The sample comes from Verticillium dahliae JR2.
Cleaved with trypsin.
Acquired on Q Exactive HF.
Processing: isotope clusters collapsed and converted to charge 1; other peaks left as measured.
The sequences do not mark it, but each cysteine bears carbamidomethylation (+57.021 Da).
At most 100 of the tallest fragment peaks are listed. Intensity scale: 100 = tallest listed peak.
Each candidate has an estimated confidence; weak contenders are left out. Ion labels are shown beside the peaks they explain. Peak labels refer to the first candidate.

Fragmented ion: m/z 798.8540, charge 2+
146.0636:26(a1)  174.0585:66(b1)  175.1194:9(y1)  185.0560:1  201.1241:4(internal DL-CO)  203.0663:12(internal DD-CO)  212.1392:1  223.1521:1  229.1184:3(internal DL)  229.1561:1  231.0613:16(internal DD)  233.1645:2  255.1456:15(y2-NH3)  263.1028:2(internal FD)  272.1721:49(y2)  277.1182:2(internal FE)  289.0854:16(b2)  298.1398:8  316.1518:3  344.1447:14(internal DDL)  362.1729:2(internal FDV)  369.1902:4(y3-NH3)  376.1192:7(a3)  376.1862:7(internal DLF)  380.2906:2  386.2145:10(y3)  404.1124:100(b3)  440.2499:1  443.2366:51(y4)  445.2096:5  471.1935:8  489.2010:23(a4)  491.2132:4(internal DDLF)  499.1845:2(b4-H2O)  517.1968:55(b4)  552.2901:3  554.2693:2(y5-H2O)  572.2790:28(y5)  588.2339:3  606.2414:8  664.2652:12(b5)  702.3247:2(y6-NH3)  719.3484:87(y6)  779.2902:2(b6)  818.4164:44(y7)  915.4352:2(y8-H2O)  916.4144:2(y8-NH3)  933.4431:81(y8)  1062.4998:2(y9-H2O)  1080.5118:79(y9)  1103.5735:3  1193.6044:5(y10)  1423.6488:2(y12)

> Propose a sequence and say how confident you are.
[Acetyl]-MDDLFDVFEGNPR (very strong)

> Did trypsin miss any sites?
No missed cleavages.

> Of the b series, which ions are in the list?
b1, b2, b3, b4, b5 and b6.

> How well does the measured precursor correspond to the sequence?
The expected m/z is 798.8536, making the error +0.5 ppm.

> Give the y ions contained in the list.
y1, y2, y3, y4, y5, y6, y7, y8, y9, y10 and y12.